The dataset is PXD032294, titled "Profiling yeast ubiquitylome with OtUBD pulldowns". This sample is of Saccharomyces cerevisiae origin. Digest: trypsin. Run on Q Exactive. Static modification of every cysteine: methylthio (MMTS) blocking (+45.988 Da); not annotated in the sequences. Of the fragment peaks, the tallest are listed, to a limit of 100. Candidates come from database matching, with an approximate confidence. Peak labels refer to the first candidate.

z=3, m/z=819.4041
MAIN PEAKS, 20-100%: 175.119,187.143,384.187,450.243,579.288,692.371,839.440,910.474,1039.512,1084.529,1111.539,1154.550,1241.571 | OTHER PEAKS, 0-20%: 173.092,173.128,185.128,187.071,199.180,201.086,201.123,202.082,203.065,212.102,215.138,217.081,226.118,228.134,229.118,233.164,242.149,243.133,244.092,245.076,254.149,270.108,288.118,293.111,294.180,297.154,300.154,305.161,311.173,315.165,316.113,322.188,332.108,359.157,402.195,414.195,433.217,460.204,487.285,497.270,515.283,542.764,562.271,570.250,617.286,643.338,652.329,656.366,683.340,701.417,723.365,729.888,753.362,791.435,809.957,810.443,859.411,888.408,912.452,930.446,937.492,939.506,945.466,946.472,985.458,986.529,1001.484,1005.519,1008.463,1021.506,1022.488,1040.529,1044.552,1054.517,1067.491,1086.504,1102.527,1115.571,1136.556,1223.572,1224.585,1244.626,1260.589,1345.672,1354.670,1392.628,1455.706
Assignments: 839.44: y6, 579.29: y4, 692.37: y5, 1241.57: y10, 910.47: y7, 450.24: y3, 1154.55: y9, 175.12: y1, 1039.51: y8, 187.14: internal TL-CO, 1084.53: b11-H2O, 384.19: b4-H2O, 322.19: y2, 1354.67: y11, 402.20: b4, 215.14: internal TL, 201.12: b2, 332.11: internal SDE, 245.08: internal DE, 201.09: internal EA, 930.45: b9, 203.07: internal SD, 497.27: b5-H2O, 643.34: b6, 1001.48: b10, 1102.53: b11, 1224.59: y10-H2O iso1, 487.29: a5, 515.28: b5, 187.07: internal DA, 1223.57: y10-H2O, 173.13: a2, 243.13: internal IE, 912.45: b9-H2O, 305.16: y2-NH3, 859.41: b8, 270.11: internal TDA-H2O, 202.08: internal SN, 242.15: internal IQ, 316.11: internal DEA, 1455.71: y12, 288.12: internal TDA, 433.22: y3-NH3, 217.08: internal TD, 359.16: internal TDAA, 173.09: internal AT, 297.15: b3-H2O, 315.17: b3, 1021.51: y8-H2O, 1022.49: y8-NH3
Proposed peptide: ISNSIQTDAATLSDEAFIEQFR (99%)
Modifications: none | Chemical formula: C106H166N28O39 | Monoisotopic mass: 2455.1867 Da | Precursor error: +1.5 ppm | Share of listed intensity explained: 75% | Bonds covered: 19 of 21 | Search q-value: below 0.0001 | From protein: DNA damage-inducible protein 1 (DDI1, P40087) | Location: 77-98 | Species: Saccharomyces cerevisiae | Order taken from the database: I1-S2, T7-D8